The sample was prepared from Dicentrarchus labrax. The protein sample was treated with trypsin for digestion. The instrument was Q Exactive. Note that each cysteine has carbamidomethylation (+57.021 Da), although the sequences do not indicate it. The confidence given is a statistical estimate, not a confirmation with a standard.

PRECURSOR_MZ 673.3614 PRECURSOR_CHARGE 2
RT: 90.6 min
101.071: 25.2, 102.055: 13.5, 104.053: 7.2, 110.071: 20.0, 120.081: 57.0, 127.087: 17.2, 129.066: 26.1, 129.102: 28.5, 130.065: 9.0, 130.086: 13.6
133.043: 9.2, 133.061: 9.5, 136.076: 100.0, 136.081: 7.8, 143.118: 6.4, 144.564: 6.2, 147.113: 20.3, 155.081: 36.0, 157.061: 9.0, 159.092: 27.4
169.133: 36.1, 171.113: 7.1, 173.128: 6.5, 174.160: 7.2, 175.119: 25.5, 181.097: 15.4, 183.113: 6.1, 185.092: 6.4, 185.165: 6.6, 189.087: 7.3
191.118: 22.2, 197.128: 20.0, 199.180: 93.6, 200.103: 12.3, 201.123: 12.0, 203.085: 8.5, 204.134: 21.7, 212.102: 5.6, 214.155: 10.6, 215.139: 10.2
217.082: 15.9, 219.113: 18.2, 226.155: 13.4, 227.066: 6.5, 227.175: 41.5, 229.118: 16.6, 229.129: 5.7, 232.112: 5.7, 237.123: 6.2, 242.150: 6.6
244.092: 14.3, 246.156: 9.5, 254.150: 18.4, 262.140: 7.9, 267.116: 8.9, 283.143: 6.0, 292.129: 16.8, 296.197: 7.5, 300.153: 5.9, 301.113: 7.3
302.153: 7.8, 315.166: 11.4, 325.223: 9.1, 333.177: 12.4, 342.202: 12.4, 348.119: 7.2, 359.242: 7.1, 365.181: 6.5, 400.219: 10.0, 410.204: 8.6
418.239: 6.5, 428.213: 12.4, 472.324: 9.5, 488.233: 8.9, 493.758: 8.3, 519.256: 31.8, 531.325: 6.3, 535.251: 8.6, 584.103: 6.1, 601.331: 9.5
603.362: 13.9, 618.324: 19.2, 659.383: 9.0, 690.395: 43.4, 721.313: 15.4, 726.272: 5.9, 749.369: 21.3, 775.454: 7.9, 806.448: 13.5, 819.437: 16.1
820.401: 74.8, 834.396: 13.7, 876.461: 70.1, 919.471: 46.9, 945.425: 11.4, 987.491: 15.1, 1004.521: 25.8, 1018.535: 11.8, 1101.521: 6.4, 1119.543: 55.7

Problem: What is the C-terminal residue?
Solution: The residue is arginine (R).

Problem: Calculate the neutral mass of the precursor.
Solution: By the relation M = (m/z − 1.00728) × 2, M is 1344.708 Da.

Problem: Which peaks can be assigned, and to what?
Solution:
175.12: y1+
246.16: y2+
359.24: y3+
472.32: y4+
603.36: y5+
690.40: y6+
819.44: y7+
876.46: y8+
1004.52: y9+
1119.54: y10+
227.18: b2+
342.20: b3+
987.49: b9+
229.13: y2-NH3+
493.76: y9-H2O++
199.18: a2+
301.11: internal DQG
348.12: internal ESM
101.07: Imm-Q
102.06: Imm-E
104.05: Imm-M

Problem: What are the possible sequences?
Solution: LLDQGESMLLAR
Estimated confidence: secure, 99%
Next best: none

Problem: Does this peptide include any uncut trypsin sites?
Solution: None.

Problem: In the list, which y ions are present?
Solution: y1, y2, y3, y4, y5, y6, y7, y8, y9 and y10.